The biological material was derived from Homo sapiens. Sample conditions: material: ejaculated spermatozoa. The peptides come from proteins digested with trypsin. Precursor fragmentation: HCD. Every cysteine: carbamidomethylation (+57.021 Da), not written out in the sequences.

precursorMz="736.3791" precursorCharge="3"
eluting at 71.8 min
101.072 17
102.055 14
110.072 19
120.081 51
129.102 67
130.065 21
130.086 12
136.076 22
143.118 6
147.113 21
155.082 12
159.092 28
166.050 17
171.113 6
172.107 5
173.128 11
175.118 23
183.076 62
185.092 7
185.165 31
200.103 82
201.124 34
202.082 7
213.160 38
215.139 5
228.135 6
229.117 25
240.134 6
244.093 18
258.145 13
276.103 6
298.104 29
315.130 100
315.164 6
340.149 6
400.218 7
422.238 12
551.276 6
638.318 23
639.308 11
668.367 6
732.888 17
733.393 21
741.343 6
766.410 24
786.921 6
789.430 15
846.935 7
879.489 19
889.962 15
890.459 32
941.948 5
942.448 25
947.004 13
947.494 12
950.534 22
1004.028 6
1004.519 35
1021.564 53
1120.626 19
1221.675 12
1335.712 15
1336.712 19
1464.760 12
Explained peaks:
| m/z | ion |
|---|---|
| 147.11 | y1 |
| 422.24 | y3 |
| 551.28 | y4 |
| 638.32 | y5 |
| 766.41 | y6 |
| 879.49 | y7 |
| 950.53 | y8 |
| 1021.56 | y9 |
| 1120.63 | y10 |
| 1221.68 | y11 |
| 1335.71 | y12 |
| 668.37 | y12 2+ |
| 1464.76 | y13 |
| 732.89 | y13 2+ |
| 789.43 | y14 2+ |
| 846.94 | y15 2+ |
| 890.46 | y16 2+ |
| 947.00 | y17 2+ |
| 1004.52 | y18 2+ |
| 200.10 | b2 |
| 315.13 | b3 |
| 129.10 | y1-H2O |
| 130.09 | y1-NH3 |
| 258.15 | y2-NH3 |
| 183.08 | b2-NH3 |
| 298.10 | b3-NH3 |
| 172.11 | a2 |
| 143.12 | internal VA-CO |
| 171.11 | internal VA |
| 173.13 | internal LS-CO |
| 201.12 | internal LS |
| 229.12 | internal DL |
| 244.09 | internal QD |
| 315.16 | internal NTV |
| 101.07 | imm(Q) |
| 102.06 | imm(E) |
| 120.08 | imm(F) |
| 733.39 | y13 2+ iso1 |
| 1336.71 | y12 iso1 |
First choice: AQDLSN[Deamidated]LENTVAALKSEFQK, probability 99%
Formula: C95H155N25O35
Calculated mass: 2206.1117 Da
Intensity explained: 74%
Bond coverage: 17 of 19
Protein match: Leucine zipper transcription factor-like protein 1 (LZTFL1, Q9NQ48)
Species: Homo sapiens
Neutral mass: 2206.115 Da
Stretches of unproven order: A1-Q2, F18-Q19